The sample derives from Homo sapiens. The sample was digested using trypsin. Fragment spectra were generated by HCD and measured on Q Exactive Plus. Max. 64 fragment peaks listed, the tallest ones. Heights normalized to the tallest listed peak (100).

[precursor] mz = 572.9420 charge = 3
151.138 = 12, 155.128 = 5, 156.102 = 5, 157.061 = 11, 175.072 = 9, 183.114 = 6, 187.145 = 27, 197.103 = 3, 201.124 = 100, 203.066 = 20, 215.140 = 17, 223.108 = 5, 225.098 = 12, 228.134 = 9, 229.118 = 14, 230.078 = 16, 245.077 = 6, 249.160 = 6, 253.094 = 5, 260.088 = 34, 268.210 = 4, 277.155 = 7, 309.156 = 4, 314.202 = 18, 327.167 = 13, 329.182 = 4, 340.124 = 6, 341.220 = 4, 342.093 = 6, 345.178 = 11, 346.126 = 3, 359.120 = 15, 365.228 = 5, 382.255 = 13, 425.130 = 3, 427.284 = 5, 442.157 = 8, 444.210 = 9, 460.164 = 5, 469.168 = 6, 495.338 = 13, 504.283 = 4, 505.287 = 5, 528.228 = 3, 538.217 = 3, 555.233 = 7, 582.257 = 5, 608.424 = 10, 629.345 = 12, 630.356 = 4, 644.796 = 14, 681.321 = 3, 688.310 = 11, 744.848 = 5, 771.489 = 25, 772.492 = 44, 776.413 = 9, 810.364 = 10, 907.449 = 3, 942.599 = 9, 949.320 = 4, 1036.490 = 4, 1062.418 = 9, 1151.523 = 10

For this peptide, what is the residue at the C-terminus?
Lysine, K.

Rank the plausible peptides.
DLISHDEMFSDIYK[Label:2H(4)], high

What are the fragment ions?
201.12 a(2), 314.20 y(2), 229.12 b(2), 644.80 y(10)^2, 151.14 y(1), 629.35 y(5), 688.31 y(11)^2, 810.36 b(7), 1151.52 y(9), 776.41 y(6), 469.17 SHDE internal, 340.12 SHD internal, 427.28 y(3), 744.85 y(12)^2, 1036.49 y(8), 907.45 y(7), 681.32 b(6)